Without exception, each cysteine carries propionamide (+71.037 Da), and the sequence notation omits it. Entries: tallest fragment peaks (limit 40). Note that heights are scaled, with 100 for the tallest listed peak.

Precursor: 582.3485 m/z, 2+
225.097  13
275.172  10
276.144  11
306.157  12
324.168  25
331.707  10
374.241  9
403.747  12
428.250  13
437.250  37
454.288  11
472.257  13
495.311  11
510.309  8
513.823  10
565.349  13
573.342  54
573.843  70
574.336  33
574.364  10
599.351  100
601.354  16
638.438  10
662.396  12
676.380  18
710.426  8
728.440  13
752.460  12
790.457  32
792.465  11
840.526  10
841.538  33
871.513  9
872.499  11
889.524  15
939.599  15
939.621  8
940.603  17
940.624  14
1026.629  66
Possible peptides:
1. HSVLKPQVQK	very high, 99%
Formula: C52H90N16O14
Mass error: +0.2 ppm
Protein match: Synaptojanin-1 (SYNJ1, O43426)
Residues: 348-357
Species: Homo sapiens
Observed mass: 1162.682 Da
Stretches of unproven order: Q9-K10
Fragment annotation:
225.097 → b2
275.172 → y2
306.157 → b3-H2O
324.168 → b3
331.707 → b6 2+
374.241 → y3
437.250 → b4
513.823 → y9 2+
565.349 → b5
573.342 → parent-H2O 2+
573.843 → parent-NH3 2+
599.351 → y5
662.396 → b6
710.426 → y6-NH3
790.457 → b7
840.526 → y7
871.513 → b8-H2O
872.499 → b8-NH3
889.524 → b8
939.599 → y8
940.603 → y8 M+1
1026.629 → y9

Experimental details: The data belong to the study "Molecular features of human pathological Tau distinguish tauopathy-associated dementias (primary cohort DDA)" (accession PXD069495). The specimen is from Homo sapiens. Proteolytic enzyme: trypsin. The instrument was timsTOF Pro.